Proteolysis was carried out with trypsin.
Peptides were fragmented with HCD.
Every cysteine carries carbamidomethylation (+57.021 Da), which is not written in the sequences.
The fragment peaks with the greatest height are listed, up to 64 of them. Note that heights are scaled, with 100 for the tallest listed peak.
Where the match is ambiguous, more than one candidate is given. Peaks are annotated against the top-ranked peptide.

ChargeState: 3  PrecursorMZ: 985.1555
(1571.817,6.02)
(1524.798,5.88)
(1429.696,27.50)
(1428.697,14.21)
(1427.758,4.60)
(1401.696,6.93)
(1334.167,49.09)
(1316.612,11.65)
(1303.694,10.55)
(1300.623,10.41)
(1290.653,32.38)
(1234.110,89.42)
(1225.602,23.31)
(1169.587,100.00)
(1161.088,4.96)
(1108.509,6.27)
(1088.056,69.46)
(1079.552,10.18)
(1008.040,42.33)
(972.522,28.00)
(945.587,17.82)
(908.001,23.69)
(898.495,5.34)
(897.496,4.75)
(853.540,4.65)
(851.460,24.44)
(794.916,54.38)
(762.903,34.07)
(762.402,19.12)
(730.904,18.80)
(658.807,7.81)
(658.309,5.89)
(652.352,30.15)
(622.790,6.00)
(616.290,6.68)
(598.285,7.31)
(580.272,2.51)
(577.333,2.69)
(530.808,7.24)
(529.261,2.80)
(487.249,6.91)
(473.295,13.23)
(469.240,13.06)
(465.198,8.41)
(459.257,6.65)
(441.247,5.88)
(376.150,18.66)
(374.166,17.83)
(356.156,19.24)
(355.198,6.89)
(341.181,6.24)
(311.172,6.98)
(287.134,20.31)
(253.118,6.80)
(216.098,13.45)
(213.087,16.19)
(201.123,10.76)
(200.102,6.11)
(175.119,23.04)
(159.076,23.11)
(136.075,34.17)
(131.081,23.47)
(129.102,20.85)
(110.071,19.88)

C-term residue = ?
Arginine (R).

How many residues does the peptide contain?
Peptide length = 26 residues.

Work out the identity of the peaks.
* 131.08 = a(2)+
* 136.08 = immonium Y
* 159.08 = b(2)+
* 175.12 = y(1)+
* 200.10 = internal-AQ
* 201.12 = internal-SL
* 216.10 = internal-QS
* 287.13 = b(3)+
* 356.16 = b(4)-H2O+
* 374.17 = b(4)+
* 459.26 = a(5)+
* 469.24 = b(5)-H2O+
* 473.30 = y(8)++
* 487.25 = b(5)+
* 530.81 = y(9)++
* 577.33 = y(5)+
* 598.29 = b(6)-H2O+
* 616.29 = b(6)+
* 652.35 = y(11)++
* 794.92 = y(14)++
* 851.46 = y(15)++
* 908.00 = y(16)++
* 945.59 = y(8)+
* 972.52 = y(17)++
* 1008.04 = y(18)++
* 1079.55 = y(19)-NH3++
* 1088.06 = y(19)++
* 1169.59 = y(20)++
* 1225.60 = y(21)-NH3++
* 1234.11 = y(21)++
* 1290.65 = y(22)++
* 1303.69 = y(11)+
* 1334.17 = y(23)++
* 1401.70 = y(12)-NH3+

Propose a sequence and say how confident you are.
SAQSLEYCAELLGLDQDDLRVSLTTR - 99%

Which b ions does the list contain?
b2, b3, b4, b5 and b6.

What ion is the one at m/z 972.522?
The ion y(17)++ accounts for m/z 972.522: the last 17 residues (ELLGLDQDDLRVSLTTR), charge 2+.

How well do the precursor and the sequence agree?
The deviation from the calculated m/z of 985.1572 is -1.8 ppm.

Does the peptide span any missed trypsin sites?
The count is 1, after R20.